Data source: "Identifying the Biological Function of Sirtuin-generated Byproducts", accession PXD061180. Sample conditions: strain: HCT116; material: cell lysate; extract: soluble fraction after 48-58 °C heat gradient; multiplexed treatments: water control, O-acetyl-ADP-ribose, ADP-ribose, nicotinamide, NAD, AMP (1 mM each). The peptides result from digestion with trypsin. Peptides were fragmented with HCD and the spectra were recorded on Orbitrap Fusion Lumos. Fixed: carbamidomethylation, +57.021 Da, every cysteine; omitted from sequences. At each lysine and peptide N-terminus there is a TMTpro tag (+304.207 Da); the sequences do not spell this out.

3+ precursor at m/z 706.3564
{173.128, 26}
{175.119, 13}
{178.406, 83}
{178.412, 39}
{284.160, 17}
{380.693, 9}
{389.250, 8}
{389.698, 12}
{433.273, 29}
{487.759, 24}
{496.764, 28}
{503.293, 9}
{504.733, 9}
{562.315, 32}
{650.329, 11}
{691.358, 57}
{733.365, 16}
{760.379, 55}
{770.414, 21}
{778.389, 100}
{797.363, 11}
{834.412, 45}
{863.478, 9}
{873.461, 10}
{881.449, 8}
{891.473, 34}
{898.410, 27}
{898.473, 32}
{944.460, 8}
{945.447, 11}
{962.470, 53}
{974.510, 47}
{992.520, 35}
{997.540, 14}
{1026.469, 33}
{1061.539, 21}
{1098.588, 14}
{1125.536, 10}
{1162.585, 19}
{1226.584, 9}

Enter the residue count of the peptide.
The peptide has 15 residues.

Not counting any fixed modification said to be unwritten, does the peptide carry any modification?
Yes, it is modified: oxidation on M10 and oxidation on M11.

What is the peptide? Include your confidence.
1) QEESITVQTM[Oxidation]M[Oxidation]NTLR - 0.99

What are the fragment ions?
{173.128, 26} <?>
{175.119, 13} <y1>
{178.406, 83} <?>
{178.412, 39} <?>
{284.160, 17} <?>
{380.693, 9} <?>
{389.250, 8} <y3>
{389.698, 12} <?>
{433.273, 29} <b1>
{487.759, 24} <?>
{496.764, 28} <?>
{503.293, 9} <y4>
{504.733, 9} <y8-H2O 2+>
{562.315, 32} <b2>
{650.329, 11} <y5>
{691.358, 57} <b3>
{733.365, 16} <y6-CH4SO>
{760.379, 55} <b4-H2O>
{770.414, 21} <?>
{778.389, 100} <b4>
{797.363, 11} <y6>
{834.412, 45} <y7-CH4SO>
{863.478, 9} <a5>
{873.461, 10} <b5-H2O>
{881.449, 8} <?>
{891.473, 34} <b5>
{898.410, 27} <y7>
{898.473, 32} <?>
{944.460, 8} <?>
{945.447, 11} <?>
{962.470, 53} <y8-CH4SO>
{974.510, 47} <b6-H2O>
{992.520, 35} <b6>
{997.540, 14} <?>
{1026.469, 33} <y8>
{1061.539, 21} <y9-CH4SO>
{1098.588, 14} <?>
{1125.536, 10} <y9>
{1162.585, 19} <y10-CH4SO>
{1226.584, 9} <y10>

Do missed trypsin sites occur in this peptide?
The peptide contains none.